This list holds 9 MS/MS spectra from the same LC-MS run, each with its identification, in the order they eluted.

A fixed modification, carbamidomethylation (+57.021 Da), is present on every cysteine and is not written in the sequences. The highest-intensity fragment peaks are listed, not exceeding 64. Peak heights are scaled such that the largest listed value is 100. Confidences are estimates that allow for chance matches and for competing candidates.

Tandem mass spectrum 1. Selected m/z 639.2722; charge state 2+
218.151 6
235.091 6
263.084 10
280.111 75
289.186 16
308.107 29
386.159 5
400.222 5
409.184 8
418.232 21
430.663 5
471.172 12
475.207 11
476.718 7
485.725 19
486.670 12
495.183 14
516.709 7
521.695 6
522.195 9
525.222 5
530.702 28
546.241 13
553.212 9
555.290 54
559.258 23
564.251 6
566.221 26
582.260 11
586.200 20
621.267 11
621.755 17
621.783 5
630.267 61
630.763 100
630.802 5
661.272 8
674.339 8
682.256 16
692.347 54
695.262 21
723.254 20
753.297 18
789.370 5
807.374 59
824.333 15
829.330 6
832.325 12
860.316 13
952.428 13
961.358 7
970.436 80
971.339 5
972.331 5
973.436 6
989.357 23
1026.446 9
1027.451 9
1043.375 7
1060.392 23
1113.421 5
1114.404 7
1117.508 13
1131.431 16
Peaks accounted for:
- 218.15: y2
- 280.11: a2
- 289.19: y3
- 308.11: b2
- 400.22: y4-18
- 409.18: internal HEAA
- 418.23: y4
- 430.66: b6(2+)
- 471.17: b3
- 475.21: internal HHEA
- 476.72: y8-18(2+)
- 485.73: y8(2+)
- 495.18: b7(2+)
- 521.70: b8-18(2+)
- 530.70: b8(2+)
- 553.21: internal YDHH
- 555.29: y5
- 559.26: y9(2+)
- 566.22: b9(2+)
- 586.20: b4
- 630.27: precursor-18(2+)
- 630.76: precursor-17(2+)
- 674.34: y6-18
- 692.35: y6
- 695.26: a5
- 723.25: b5
- 789.37: y7-18
- 807.37: y7
- 832.33: a6
- 860.32: b6
- 952.43: y8-18
- 961.36: a7
- 970.44: y8
- 971.34: b7-18
- 989.36: b7
- 1060.39: b8
- 1113.42: b9-18
- 1117.51: y9
- 1131.43: b9
Peptide call: CFYDHHEAAK [high]
PTMs: only the fixed ones | Monoisotopic mass: 1276.5295 Da | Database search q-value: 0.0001

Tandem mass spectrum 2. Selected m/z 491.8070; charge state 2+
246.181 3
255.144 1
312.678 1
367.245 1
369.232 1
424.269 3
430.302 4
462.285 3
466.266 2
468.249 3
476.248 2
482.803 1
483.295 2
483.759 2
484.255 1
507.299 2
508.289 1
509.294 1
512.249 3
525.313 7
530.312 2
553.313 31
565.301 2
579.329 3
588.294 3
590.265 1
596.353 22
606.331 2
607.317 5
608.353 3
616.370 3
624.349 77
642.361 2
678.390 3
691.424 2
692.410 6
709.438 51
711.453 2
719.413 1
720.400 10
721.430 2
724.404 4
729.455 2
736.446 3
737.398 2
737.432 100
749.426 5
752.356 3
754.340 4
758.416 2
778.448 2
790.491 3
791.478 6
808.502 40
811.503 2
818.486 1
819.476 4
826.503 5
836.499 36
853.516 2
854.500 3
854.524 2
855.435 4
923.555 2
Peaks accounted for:
- 246.18: y2
- 312.68: b6(2+)
- 367.25: b3
- 424.27: b4
- 430.30: y4
- 468.25: internal PIGEA
- 482.80: precursor-18(2+)
- 483.30: precursor-17(2+)
- 525.31: a5
- 553.31: b5
- 596.35: a6
- 606.33: b6-18
- 607.32: b6-17
- 616.37: y6
- 624.35: b6
- 709.44: a7
- 711.45: y7-18
- 719.41: b7-18
- 720.40: b7-17
- 729.46: y7
- 737.43: b7
- 808.50: y8-18
- 818.49: b8-18
- 819.48: b8-17
- 826.50: y8
- 836.50: b8
Peptide call: RPIGEALVK [high]
PTMs: none | Monoisotopic mass: 981.5971 Da | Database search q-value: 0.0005

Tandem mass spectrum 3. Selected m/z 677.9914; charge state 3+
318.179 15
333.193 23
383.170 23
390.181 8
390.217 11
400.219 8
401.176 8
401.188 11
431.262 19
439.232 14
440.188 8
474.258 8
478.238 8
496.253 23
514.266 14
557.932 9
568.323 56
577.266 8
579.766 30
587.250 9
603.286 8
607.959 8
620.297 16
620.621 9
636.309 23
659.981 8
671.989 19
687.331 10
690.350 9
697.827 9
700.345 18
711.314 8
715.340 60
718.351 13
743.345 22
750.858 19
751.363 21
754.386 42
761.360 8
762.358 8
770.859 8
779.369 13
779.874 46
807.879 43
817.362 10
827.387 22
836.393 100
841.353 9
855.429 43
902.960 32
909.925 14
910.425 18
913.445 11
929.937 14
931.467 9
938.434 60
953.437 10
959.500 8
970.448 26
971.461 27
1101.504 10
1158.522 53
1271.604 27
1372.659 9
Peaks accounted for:
- 318.18: y3
- 431.26: y4
- 568.32: y5
- 579.77: y11(2+)
- 603.29: b8
- 636.31: y12(2+)
- 671.99: precursor-18(3+)
- 715.34: y14(2+)
- 743.35: b10-18
- 750.86: y15(2+)
- 751.36: y15(2+)+i
- 754.39: y7
- 761.36: b10
- 770.86: y16-17(2+)
- 779.37: y16(2+)
- 807.88: y17(2+)
- 827.39: y18-18(2+)
- 836.39: y18(2+)
- 855.43: y8
- 909.93: y19(2+)
- 910.43: y19(2+)+i
- 913.45: b12-18
- 929.94: y20-17(2+)
- 931.47: b12
- 938.43: y20(2+)
- 953.44: y9-17
- 970.45: y9
- 1101.50: y10
- 1158.52: y11
- 1271.60: y12
- 1372.66: y13
Peptide call: GVGFGGGAGTLGMDTGEHLGNK [high]
PTMs: none | Monoisotopic mass: 2030.9480 Da | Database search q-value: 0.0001

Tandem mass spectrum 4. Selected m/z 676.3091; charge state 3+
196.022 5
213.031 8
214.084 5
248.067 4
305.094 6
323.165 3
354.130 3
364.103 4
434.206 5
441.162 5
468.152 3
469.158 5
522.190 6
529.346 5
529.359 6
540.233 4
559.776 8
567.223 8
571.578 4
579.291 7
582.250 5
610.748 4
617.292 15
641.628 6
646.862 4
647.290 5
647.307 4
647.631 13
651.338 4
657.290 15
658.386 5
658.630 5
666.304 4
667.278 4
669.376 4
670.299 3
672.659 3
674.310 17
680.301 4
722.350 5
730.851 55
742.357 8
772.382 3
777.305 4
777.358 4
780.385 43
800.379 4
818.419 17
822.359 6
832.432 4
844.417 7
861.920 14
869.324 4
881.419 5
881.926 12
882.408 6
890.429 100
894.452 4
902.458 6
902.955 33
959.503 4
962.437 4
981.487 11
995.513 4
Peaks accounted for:
- 248.07: b2
- 305.09: b3
- 468.15: b4
- 529.35: y4
- 559.78: y8(2+)
- 567.22: b5
- 617.29: y9(2+)
- 658.39: y5
- 670.30: precursor-18(3+)
- 674.31: y10(2+)
- 680.30: b6
- 722.35: y11-17(2+)
- 730.85: y11(2+)
- 780.39: y12(2+)
- 818.42: y6
- 861.92: y13(2+)
- 881.42: y14-18(2+)
- 881.93: y14-17(2+)
- 890.43: y14(2+)
- 981.49: y7
Peptide call: SCGYVLNDHYCEQIIR [high]
PTMs: only the fixed ones | Monoisotopic mass: 2025.9037 Da | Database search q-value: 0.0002

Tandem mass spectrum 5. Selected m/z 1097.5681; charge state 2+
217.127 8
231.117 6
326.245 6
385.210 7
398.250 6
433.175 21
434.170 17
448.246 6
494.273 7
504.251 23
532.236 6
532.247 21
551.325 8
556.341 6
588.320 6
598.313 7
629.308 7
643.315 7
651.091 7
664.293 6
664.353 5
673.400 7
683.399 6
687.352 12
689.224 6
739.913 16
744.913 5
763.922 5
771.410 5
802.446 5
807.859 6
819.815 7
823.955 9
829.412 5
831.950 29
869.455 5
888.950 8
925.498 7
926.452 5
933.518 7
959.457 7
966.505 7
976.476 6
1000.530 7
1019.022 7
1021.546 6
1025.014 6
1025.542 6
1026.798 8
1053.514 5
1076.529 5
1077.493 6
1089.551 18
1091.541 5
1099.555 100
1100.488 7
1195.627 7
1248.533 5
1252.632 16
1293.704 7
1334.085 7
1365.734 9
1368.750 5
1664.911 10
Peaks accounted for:
- 398.25: y3-18
- 433.18: b4
- 504.25: a5
- 532.25: b5
- 598.31: y11(2+)
- 629.31: b6
- 739.91: y14(2+)
- 829.41: b8
- 831.95: y16(2+)
- 966.51: y9-18
- 1195.63: y11
- 1252.63: y12
- 1365.73: y13
Peptide call: MSDVVPSLLGPNSAATHTLQR [fairly high]
PTMs: none | Monoisotopic mass: 2193.1212 Da | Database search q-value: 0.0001

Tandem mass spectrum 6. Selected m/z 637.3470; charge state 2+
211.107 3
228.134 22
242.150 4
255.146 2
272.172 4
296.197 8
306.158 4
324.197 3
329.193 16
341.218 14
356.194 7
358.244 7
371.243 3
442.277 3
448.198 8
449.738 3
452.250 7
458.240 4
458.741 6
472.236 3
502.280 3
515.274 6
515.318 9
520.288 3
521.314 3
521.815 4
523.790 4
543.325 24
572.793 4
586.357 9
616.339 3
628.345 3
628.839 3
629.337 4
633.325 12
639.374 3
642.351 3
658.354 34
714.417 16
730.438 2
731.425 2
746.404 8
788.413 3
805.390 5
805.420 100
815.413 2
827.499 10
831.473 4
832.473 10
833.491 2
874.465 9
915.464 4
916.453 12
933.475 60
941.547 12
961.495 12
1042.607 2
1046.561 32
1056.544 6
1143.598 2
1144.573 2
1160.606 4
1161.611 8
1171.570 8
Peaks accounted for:
- 211.11: b2-17
- 228.13: b2
- 242.15: internal LQ
- 255.15: y2-17
- 272.17: y2
- 329.19: y3
- 341.22: b3
- 356.19: internal NLQ
- 442.28: y4
- 452.25: b4-17
- 458.24: y8-18(2+)
- 515.27: y9-17(2+)
- 523.79: y9(2+)
- 543.33: y5
- 616.34: b5
- 628.35: precursor-18(2+)
- 628.84: precursor-17(2+)
- 658.35: y6
- 805.42: y7
- 915.46: y8-18
- 916.45: y8-17
- 933.48: y8
- 1046.56: y9
- 1160.61: y10
Peptide call: LNLQFDTLGPR [high]
PTMs: none | Monoisotopic mass: 1272.6826 Da | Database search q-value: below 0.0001

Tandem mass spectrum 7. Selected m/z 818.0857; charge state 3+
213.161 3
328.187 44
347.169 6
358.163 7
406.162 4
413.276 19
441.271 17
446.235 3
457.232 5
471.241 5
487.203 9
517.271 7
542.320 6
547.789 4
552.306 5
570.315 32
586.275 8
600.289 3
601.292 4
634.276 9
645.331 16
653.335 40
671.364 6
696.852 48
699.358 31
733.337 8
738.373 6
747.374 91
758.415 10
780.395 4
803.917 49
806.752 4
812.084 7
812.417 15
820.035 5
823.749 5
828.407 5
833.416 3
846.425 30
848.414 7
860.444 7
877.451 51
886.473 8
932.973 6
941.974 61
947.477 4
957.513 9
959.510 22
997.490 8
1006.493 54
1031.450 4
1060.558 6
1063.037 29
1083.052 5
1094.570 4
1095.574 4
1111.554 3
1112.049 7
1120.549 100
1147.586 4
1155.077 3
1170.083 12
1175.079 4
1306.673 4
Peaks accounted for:
- 213.16: b2
- 328.19: b3
- 347.17: y3
- 358.16: internal DLE
- 406.16: internal EEF
- 413.28: a4
- 441.27: b4
- 446.24: y4
- 457.23: internal VDLE
- 487.20: internal DLEE
- 517.27: y5
- 542.32: a5
- 547.79: y10(2+)
- 552.31: b5-18
- 570.32: b5
- 645.33: y6
- 653.34: y12(2+)
- 671.36: a6
- 696.85: y13(2+)
- 699.36: b6
- 738.37: y14-18(2+)
- 747.37: y14(2+)
- 758.42: y7
- 780.40: y21(3+)
- 803.92: y15(2+)
- 812.08: precursor-18(3+)
- 812.42: precursor-17(3+)
- 828.41: b7-18
- 846.43: b7
- 877.45: y16(2+)
- 886.47: y8
- 932.97: y17-18(2+)
- 941.97: y17(2+)
- 957.51: y9
- 959.51: b8
- 997.49: y18-18(2+)
- 1006.49: y18(2+)
- 1060.56: b9
- 1063.04: y19(2+)
- 1094.57: y10
- 1095.57: y10+i
- 1111.55: y20-18(2+)
- 1112.05: y20-18(2+)+i
- 1120.55: y20(2+)
- 1147.59: b10
- 1170.08: y21(2+)
Peptide call: LVDLEEFITSPNHAQIQAVGDR [high]
PTMs: none | Monoisotopic mass: 2451.2394 Da | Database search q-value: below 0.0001

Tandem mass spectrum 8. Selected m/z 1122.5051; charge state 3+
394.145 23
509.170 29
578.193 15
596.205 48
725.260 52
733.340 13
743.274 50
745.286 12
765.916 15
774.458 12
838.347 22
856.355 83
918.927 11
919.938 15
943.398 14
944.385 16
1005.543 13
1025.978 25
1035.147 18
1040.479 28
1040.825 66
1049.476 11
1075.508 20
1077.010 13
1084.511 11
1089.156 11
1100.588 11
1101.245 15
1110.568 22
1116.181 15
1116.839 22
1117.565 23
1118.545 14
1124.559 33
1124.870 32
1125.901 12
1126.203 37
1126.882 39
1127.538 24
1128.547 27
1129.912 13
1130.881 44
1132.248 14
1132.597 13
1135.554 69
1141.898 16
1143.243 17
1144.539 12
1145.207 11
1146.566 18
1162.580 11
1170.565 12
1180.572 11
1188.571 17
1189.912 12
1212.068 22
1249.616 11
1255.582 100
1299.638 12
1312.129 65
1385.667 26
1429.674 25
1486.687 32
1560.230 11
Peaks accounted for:
- 394.15: b3
- 509.17: b4
- 578.19: b5-18
- 596.21: b5
- 725.26: b6-18
- 743.27: b6
- 838.35: b7-18
- 856.36: b7
- 918.93: y15(2+)
- 943.40: b8
- 1025.98: y17(2+)
- 1075.51: y18(2+)
- 1116.84: precursor-17(3+)
- 1212.07: y20(2+)
- 1255.58: y21(2+)
- 1312.13: y22(2+)
- 1385.67: y23(2+)
- 1486.69: y25(2+)
- 1560.23: y26(2+)
Peptide call: DMFDSFISCIVDVESEDKCVENLCQVVK [fairly high]
PTMs: only the fixed ones | Monoisotopic mass: 3364.4972 Da | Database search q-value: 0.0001

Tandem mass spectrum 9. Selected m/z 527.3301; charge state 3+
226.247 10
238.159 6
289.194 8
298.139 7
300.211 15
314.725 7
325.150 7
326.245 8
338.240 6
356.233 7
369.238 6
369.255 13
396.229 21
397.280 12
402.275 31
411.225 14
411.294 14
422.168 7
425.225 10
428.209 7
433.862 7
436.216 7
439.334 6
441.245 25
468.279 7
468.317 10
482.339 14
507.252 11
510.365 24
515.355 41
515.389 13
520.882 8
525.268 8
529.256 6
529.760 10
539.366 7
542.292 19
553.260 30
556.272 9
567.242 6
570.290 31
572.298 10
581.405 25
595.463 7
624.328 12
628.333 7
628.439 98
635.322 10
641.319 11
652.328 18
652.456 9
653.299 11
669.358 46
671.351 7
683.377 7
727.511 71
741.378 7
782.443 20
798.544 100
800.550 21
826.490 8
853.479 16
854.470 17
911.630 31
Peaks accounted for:
- 314.73: y6(2+)
- 326.25: internal VLL
- 397.28: internal LAVL
- 402.28: y4
- 441.25: b5
- 515.36: y5
- 542.29: a6
- 553.26: b6-17
- 570.29: b6
- 628.44: y6
- 652.33: b7-17
- 669.36: b7
- 727.51: y7
- 782.44: b8
- 798.54: y8
- 853.48: b9
- 911.63: y9
Peptide call: LGGVNEVLAVLLLAAK [high]
PTMs: none | Monoisotopic mass: 1578.9709 Da | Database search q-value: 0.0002

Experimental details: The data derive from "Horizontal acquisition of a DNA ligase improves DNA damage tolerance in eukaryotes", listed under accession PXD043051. Organism(s): Adineta vaga. Recorded for this sample: material: whole animal soluble protein extract. The proteins underwent trypsin digestion. Instrument | timsTOF Pro.